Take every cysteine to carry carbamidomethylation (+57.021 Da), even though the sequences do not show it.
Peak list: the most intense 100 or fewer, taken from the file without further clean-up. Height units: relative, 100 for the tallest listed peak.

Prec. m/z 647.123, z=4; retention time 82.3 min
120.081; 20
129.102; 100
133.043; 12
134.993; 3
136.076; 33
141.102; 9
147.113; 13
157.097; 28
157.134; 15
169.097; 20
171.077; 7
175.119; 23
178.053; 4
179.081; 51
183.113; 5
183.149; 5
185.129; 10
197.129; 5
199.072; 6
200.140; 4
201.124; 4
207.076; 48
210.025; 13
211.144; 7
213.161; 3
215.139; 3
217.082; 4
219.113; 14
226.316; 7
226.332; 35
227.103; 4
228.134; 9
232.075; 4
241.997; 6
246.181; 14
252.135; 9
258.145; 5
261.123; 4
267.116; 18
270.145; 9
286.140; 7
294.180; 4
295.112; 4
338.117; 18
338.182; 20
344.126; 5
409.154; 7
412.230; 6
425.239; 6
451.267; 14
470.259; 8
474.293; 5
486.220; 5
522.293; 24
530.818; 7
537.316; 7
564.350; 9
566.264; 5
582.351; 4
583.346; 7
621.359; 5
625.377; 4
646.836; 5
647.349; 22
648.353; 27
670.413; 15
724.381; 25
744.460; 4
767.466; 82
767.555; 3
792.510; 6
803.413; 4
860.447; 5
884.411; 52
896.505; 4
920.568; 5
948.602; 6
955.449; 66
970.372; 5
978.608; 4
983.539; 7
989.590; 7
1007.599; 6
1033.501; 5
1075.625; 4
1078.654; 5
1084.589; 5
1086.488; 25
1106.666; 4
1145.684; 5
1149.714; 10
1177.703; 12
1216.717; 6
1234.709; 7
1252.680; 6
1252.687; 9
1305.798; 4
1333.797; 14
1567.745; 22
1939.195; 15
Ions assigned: y_1 +K 147.113, y_2 +V 246.181, y_4 +LD 474.293, y_6 +PV 670.413, y_7 +P 767.466, y_8 +E 896.505, y_9 +S 983.539, y_10 +T 1084.589, y_12 +PA 1252.680, b_2 +GV 157.097, b_3 +A 228.134, b_7 625.377, b_10 +PLL 948.602, b_12++ +QS 582.351, b_14 +AV 1333.797, b_5-H2O 338.182, b_6-H2O 451.267, b_12-H2O 1145.684, b_13-H2O 1216.717, a_2 129.102, a_3 200.140, a_14 1305.798, PAT-H2O internal 252.135, SAV internal 258.145, PAT internal 270.145, PPV internal 294.180, PVLD internal 425.239, PATSE internal 486.220, PPVLD internal 522.293, PPVLDV internal 621.359
Likeliest peptide: GVAGALRPLLQSAVPATSEPPVLDVK [99%]
PTMs: none
Matched intensity: 34%
Bond coverage: 14 of 25
From protein: Cytochrome b-c1 complex subunit Rieske, mitochondrial (Uqcrfs1, P20788)
Position in protein: 21-46
Measured neutral mass: 2584.463 Da
Residues whose order the peaks leave open: G1-V2, G4-R7, P8-L10, Q11-S12, A13-V14, P15-A16, P21-V22, L23-D24

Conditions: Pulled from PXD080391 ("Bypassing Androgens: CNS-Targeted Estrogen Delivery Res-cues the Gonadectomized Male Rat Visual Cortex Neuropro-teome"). The sample derives from Rattus norvegicus. The sample: strain: Brown Norway; material: visual cortex. For digestion, trypsin was used. MS used: Orbitrap Exploris 480.